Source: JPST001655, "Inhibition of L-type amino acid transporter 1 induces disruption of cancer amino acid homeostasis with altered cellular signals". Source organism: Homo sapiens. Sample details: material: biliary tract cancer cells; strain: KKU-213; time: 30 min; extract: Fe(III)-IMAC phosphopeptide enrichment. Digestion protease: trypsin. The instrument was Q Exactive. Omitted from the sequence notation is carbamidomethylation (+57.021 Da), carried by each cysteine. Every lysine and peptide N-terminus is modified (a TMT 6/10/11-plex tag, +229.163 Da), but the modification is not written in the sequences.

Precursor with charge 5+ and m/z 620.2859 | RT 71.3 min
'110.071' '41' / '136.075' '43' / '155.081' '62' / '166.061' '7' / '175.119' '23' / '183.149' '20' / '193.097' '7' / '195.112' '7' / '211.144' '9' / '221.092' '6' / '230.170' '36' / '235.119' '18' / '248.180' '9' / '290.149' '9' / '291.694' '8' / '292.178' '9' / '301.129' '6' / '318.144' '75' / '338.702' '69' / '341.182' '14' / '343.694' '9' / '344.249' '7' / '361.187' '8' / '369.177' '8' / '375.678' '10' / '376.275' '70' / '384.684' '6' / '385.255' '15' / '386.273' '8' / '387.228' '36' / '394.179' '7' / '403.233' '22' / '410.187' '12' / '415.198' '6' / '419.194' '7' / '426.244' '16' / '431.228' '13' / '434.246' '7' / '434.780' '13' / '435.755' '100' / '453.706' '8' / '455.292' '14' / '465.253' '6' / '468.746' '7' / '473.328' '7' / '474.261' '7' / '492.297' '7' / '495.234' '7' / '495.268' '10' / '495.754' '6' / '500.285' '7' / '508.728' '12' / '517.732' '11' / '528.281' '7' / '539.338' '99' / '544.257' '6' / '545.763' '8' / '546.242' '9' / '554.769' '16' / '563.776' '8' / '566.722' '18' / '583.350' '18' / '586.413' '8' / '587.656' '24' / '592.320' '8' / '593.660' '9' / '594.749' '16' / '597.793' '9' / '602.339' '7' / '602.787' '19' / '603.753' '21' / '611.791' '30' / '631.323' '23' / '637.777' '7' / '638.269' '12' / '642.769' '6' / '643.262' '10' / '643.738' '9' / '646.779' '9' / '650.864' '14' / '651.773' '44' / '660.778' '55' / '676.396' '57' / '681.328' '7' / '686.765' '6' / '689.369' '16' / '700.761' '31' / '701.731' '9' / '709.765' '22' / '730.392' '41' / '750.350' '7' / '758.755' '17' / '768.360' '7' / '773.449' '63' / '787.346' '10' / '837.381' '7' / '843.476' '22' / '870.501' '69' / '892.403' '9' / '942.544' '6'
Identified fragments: y(1) +K 376.28, y(2) +Y 539.34, y(3) +H 676.40, y(3)++ 338.70, y(4) +P 773.45, y(4)++ 387.23, y(5) +P 870.50, y(5)++ 435.76, y(6)++ +L 492.30, y(8)++ +GY 602.34, y(9)++ +P 650.86, y(9)+++ 434.25, b(1) +R 386.27, b(3) +S[+79.9663]Q 681.33, b(4) +S 768.36, b(4)++ 384.68, b(9)++ 701.73, b(10)++ +N 758.76, b(2)-H3PO4 455.29, b(3)-H3PO4 583.35, b(3)-H3PO4++ 292.18, b(4)-H2O 750.35, b(4)-H2O++ 375.68, b(5)-H3PO4 837.38, b(5)-H3PO4++ 419.19, b(7)-H3PO4++ 566.72, b(10)-H3PO4++ 709.77, PG internal 155.08, PL-CO internal 183.15, GY-CO internal 193.10, PP internal 195.11, PL internal 211.14, GY internal 221.09, PH internal 235.12, HY internal 301.13, PGY internal 318.14, PGYL internal 431.23, PPHY internal 495.23, PGYLP internal 528.28, immonium H 110.07, immonium Y 136.08, intact tag 230.17
Proposed peptide: RS[+79.9663]QSS[+79.9663]S[+79.9663]QGDNPLAPGYLPPHYK
Probability correct: 0.55
Other contenders: RS[+79.9663]QS[+79.9663]SS[+79.9663]QGDNPLAPGYLPPHYK (0.40)
These differ only in where the modification sits.